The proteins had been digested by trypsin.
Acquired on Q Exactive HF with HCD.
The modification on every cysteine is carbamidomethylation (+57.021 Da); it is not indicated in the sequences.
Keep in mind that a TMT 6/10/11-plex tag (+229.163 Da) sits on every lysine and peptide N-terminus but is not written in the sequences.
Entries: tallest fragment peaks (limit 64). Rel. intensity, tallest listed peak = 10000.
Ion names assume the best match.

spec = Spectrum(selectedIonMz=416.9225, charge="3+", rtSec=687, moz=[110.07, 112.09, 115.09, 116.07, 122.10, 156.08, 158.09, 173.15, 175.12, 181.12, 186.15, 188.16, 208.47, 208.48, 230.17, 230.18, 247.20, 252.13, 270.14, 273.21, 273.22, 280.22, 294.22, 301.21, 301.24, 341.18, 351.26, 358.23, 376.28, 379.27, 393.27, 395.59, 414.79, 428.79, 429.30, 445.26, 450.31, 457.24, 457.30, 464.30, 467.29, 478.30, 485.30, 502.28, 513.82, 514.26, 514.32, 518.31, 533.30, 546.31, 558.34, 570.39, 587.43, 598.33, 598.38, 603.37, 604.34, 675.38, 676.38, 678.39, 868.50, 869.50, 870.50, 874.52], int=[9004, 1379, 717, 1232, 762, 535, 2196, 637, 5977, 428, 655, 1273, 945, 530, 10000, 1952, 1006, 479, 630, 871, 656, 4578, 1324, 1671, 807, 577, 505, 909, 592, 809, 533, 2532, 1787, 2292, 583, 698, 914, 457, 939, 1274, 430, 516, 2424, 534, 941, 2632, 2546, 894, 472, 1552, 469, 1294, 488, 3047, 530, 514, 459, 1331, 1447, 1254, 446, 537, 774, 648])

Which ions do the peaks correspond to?
175.12 = y1 +R | 587.43 = b1 +K | 294.22 = b1^2 | 393.27 = b3^2 +PT | 428.79 = b4^2 +A | 464.30 = b5^2 +A | 158.09 = y1-NH3 | 598.33 = y6-CH4SO | 395.59 = p-CH4SO^3 | 112.09 = Imm-R-NH3 | 230.17 = cleaved tag

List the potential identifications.
KPTAAM(+15.99)R
Match confidence: 0.95
Alternative assignments: n/a